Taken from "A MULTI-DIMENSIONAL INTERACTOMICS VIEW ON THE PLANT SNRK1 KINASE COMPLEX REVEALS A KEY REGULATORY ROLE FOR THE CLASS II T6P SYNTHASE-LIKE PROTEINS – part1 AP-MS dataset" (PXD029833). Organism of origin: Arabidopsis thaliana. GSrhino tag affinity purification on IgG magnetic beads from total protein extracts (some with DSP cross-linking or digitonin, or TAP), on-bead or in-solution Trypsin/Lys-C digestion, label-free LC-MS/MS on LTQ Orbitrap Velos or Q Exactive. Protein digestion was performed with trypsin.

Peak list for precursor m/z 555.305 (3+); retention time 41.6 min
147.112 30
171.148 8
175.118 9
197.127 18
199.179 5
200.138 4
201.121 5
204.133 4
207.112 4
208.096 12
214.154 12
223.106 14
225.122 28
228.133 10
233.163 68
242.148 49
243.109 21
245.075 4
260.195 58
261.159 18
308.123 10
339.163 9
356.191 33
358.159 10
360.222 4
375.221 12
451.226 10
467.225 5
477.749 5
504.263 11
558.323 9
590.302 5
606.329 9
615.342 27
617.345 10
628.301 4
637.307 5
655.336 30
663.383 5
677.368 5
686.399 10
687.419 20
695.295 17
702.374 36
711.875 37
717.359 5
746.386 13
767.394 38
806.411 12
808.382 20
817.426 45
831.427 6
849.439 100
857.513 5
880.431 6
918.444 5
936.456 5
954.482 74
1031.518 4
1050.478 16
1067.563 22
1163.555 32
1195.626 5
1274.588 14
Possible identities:
- LQINQIHAEIEDLK 0.99
Elemental formula: C73H122N20O24
Bonds covered: 12 of 13
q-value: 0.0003
Stretches of unproven order: L1-Q2
Fragment annotation: 147.112 (y1); 200.138 (int. IN-CO); 214.154 (a2); 225.122 (b2-NH3); 228.133 (int. IN); 242.148 (b2); 243.109 (int. NQ); 245.075 (int. ED); 260.195 (y2); 356.191 (int. QIN); 358.159 (int. IED); 375.221 (y3); 451.226 (int. IHAE); 477.749 (y8 2+); 504.263 (y4); 617.345 (y5); 655.336 (y11 2+); 711.875 (y12 2+); 746.386 (y6); 767.394 (y13-NH3 2+); 817.426 (y7); 954.482 (y8); 1067.563 (y9); 1195.626 (y10)